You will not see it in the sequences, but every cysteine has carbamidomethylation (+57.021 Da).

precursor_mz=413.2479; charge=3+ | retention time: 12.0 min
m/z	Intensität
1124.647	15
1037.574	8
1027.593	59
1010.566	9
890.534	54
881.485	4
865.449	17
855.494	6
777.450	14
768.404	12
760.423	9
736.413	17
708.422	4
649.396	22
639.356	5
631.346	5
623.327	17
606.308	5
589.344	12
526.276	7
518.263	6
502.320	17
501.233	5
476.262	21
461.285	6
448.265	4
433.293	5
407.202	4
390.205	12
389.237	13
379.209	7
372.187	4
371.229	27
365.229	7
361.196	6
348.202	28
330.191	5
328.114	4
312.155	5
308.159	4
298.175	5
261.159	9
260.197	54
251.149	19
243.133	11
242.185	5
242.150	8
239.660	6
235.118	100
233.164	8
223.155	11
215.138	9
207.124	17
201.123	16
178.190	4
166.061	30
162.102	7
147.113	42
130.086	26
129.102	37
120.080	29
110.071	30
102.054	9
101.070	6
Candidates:
#1 LPHLQFLELK [99%]
Modifications: none | Molecular formula: C60H96N14O14 | Calculated monoisotopic mass: 1236.7230 Da | Share of listed intensity explained: 82% | Cleavages seen: 9 of 9 | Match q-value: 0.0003
Annotation:
101.070: imm Q
102.054: imm E
110.071: imm H
120.080: imm F
129.102: y1-H2O+
130.086: y1-NH3+
147.113: y1+
207.124: internal PH-CO
215.138: internal LE-CO
223.155: internal HL-CO
233.164: internal FL-CO
235.118: internal PH
242.150: internal LQ
242.185: y2-H2O+
243.133: internal LE
251.149: internal HL
260.197: y2+
261.159: internal FL
330.191: b3-H2O+
348.202: b3+
371.229: y3-H2O+
379.209: internal HLQ
389.237: y3+
390.205: internal FLE
433.293: a4+
461.285: b4+
476.262: internal PHLQ
502.320: y4+
518.263: internal QFLE
526.276: internal HLQF
589.344: b5+
623.327: internal PHLQF
649.396: y5+
708.422: a6+
736.413: b6+
760.423: y6-NH3+
777.450: y6+
890.534: y7+
1010.566: y8-NH3+
1027.593: y8+
1124.647: y9+

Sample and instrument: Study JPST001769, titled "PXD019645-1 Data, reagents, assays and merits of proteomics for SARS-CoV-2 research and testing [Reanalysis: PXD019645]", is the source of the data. Digest: trypsin. Instrument | Orbitrap Fusion Lumos.